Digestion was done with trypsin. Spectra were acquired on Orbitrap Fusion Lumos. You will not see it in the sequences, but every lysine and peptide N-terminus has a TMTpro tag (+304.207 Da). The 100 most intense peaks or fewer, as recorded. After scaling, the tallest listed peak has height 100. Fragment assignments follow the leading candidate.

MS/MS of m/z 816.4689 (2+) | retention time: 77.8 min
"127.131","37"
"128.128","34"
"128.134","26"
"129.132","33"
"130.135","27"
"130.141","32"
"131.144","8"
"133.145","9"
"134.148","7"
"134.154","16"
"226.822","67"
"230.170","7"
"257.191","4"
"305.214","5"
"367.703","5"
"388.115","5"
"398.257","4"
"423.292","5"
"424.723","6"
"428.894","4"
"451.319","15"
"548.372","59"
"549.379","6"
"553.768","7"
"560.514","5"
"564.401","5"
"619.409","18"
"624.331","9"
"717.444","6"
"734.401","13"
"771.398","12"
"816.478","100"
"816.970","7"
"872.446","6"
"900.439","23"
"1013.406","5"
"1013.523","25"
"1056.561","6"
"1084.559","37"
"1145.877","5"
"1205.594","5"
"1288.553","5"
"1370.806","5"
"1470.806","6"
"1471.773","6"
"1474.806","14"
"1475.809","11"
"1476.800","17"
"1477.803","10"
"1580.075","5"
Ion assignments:
tag reporter: 127.131
tag reporter: 128.128
tag reporter: 128.134
tag reporter: 129.132
tag reporter: 130.135
tag reporter: 130.141
tag reporter: 131.144
tag reporter: 133.145
tag reporter: 134.148
tag reporter: 134.154
whole tag: 305.214
y_1: 451.319
y_2: 548.372
y_2 isotope: 549.379
y_3: 619.409
b_2: 624.331
b_3: 771.398
a_4: 872.446
b_4: 900.439
b_5: 1013.523
a_6: 1056.561
b_6: 1084.559
Possible sequences:
1) TW(diox)FELAPK | 0.90
Precursor error: +1.0 ppm
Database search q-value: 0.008